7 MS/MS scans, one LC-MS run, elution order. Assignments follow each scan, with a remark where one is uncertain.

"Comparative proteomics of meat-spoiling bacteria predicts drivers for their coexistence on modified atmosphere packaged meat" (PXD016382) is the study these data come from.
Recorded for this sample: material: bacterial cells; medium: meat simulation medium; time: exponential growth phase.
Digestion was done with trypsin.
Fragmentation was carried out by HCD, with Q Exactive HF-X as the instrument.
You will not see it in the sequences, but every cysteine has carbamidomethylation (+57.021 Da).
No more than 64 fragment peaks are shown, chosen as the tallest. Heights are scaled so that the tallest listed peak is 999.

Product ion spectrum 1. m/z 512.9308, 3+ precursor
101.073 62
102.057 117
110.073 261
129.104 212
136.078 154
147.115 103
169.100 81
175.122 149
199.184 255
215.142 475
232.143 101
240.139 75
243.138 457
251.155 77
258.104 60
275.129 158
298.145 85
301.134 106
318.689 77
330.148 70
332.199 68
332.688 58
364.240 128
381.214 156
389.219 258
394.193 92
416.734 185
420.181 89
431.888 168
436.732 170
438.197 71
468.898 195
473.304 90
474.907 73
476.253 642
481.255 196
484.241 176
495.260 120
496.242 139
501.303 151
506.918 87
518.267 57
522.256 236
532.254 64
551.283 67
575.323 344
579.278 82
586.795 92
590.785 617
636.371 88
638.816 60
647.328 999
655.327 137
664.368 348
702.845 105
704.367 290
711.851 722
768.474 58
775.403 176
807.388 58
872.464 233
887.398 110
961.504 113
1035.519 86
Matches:
1) IEIHRPEENGGER isolated at M+1, very strong, 99%
Labelled peaks: 175.122 y1; 532.254 y5; 887.398 y8; 522.256 y9^2; 590.785 y10^2; 394.193 y10^3; 647.328 y11^2; 431.888 y11^3; 711.851 y12^2; 243.138 b2; 638.816 y11-NH3^2; 702.845 y12-H2O^2; 551.283 b9-NH3^2; 215.142 a2; 506.918 prec-NH3^3; 102.057 E immonium; 110.073 H immonium

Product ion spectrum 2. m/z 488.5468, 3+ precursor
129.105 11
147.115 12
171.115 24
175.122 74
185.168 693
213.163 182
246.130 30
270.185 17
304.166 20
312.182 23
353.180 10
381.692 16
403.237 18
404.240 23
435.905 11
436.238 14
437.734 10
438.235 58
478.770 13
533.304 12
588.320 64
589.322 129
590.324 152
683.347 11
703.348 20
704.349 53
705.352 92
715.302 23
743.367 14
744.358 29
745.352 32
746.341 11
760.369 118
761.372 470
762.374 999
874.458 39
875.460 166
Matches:
1) CISCNIGCADHR isolated at M+1, weak, 40%
Labelled peaks: 175.122 y1; 312.182 y2; 715.302 y6; 246.130 a2

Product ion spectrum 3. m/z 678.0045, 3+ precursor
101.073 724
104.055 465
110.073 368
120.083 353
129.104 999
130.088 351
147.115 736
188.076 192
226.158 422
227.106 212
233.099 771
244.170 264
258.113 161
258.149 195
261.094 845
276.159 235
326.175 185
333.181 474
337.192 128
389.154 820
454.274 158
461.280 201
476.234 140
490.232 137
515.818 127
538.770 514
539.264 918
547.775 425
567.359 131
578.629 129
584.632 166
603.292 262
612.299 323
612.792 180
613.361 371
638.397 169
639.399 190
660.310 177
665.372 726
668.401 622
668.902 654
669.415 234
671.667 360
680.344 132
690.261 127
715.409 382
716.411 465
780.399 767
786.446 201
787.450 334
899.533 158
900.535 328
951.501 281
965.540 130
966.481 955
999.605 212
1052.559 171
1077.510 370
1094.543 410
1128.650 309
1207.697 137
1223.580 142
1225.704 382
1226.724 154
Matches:
1) FDQHNVTHTGLTSQFGNK isolated at M+1, weak, 45%
Labelled peaks: 147.115 y1; 680.344 y6; 951.501 y9; 490.232 b8^2; 130.088 y1-NH3; 671.667 prec-H2O^3; 110.073 H immonium; 120.083 F immonium

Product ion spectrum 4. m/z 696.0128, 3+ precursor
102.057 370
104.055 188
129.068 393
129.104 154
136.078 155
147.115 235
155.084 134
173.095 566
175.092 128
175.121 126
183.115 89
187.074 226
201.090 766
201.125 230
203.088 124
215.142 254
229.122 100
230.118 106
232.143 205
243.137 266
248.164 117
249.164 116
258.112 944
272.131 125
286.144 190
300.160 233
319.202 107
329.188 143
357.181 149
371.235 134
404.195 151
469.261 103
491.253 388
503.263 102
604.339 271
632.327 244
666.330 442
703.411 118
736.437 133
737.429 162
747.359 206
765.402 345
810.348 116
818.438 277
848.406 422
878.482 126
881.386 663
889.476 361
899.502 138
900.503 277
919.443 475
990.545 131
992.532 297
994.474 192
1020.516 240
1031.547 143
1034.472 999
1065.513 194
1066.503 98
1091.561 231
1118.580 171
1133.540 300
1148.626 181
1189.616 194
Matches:
1) GHLSNEDGAIAMADVLGDATK isolated at M+1, very strong, 99%
Labelled peaks: 147.115 y1; 248.164 y2; 319.202 y3; 491.253 y5; 604.339 y6; 703.411 y7; 818.438 y8; 889.476 y9; 1020.516 y10; 1091.561 y11; 810.348 b8; 881.386 b9; 994.474 b10; 1065.513 b11; 919.443 b19^2; 129.104 y1-H2O; 286.144 int(ADV); 357.181 int(DGAI); 102.057 E immonium; 104.055 M immonium

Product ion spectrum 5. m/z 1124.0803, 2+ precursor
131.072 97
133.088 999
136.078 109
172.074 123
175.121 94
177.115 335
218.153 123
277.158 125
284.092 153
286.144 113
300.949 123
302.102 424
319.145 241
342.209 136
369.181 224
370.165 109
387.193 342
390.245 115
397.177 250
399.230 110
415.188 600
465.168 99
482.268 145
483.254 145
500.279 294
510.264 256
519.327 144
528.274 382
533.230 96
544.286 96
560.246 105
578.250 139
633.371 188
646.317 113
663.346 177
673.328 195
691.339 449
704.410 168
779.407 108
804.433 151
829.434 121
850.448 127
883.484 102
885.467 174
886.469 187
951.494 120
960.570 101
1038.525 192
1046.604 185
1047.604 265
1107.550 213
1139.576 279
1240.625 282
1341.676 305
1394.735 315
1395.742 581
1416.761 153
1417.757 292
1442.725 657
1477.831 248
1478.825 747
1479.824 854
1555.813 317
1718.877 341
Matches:
1) EGDLIYITTTTSTAMETTVAK isolated at M+1, very strong, 99%
Labelled peaks: 218.153 y2; 779.407 y7; 850.448 y8; 951.494 y9; 1038.525 y10; 1139.576 y11; 1240.625 y12; 1341.676 y13; 1442.725 y14; 1555.813 y15; 1718.877 y16; 302.102 b3; 415.188 b4; 528.274 b5; 691.339 b6; 284.092 b3-H2O; 397.177 b4-H2O; 510.264 b5-H2O; 673.328 b6-H2O; 387.193 a4; 500.279 a5; 663.346 a6; 286.144 int(GDL); 342.209 int(DLI); 390.245 int(LIY); 399.230 int(GDLI); 136.078 Y immonium

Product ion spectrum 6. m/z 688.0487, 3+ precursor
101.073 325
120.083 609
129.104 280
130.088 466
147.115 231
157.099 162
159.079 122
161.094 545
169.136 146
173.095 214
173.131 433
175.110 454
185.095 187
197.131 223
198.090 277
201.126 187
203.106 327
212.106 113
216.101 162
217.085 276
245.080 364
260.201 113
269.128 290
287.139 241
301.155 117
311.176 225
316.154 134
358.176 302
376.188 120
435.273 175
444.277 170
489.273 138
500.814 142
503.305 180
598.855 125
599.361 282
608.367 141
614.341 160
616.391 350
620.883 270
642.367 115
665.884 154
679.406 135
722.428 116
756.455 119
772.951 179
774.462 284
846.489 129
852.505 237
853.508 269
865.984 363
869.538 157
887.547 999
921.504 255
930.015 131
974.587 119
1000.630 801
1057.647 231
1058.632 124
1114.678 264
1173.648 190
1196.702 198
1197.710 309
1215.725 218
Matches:
1) TTQGETIDQLKDVIQMIK isolated at M+1, very strong, 99%
Labelled peaks: 147.115 y1; 260.201 y2; 846.489 y7; 974.587 y8; 1215.725 y10; 608.367 y10^2; 665.884 y11^2; 722.428 y12^2; 772.951 y13^2; 865.984 y15^2; 930.015 y16^2; 203.106 b2; 129.104 y1-H2O; 130.088 y1-NH3; 1197.710 y10-H2O; 599.361 y10-H2O^2; 921.504 y16-NH3^2; 185.095 b2-H2O; 175.110 a2; 269.128 int(TQG-H2O); 287.139 int(TQG); 101.073 Q immonium

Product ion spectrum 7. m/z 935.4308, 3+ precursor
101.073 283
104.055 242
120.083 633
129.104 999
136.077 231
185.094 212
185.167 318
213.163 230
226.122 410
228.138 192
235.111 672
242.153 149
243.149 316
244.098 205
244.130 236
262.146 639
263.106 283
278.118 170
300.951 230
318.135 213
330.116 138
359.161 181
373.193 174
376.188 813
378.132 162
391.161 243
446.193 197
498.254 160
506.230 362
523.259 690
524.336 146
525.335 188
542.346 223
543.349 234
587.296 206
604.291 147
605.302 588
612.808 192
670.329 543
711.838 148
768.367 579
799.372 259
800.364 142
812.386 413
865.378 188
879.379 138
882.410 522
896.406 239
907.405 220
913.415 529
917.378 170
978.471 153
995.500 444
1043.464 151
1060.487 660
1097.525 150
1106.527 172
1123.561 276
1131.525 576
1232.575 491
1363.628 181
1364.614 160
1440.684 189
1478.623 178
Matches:
1) DFDKVYNLQTTDMTAFNEFFNKD isolated at M+1, strong, 90%
Labelled peaks: 262.146 y2; 376.188 y3; 523.259 y4; 670.329 y5; 799.372 y6; 913.415 y7; 1060.487 y8; 1131.525 y9; 1232.575 y10; 1363.628 y11; 263.106 b2; 378.132 b3; 506.230 b4; 605.302 b5; 768.367 b6; 882.410 b7; 995.500 b8; 498.254 b8^2; 1123.561 b9; 612.808 b10^2; 1440.684 b12; 244.130 y2-H2O; 359.161 y3-NH3; 1043.464 y8-NH3; 587.296 b5-H2O; 865.378 b7-NH3; 978.471 b8-NH3; 1106.527 b9-NH3; 604.291 b10-NH3^2; 711.838 b12-H2O^2; 235.111 a2; 228.138 int(NL); 242.153 int(LQ); 243.149 int(NK); 244.098 int(NE); 278.118 int(YN); 318.135 int(TTD); 446.193 int(QTTD); 101.073 Q immonium; 104.055 M immonium; 120.083 F immonium; 136.077 Y immonium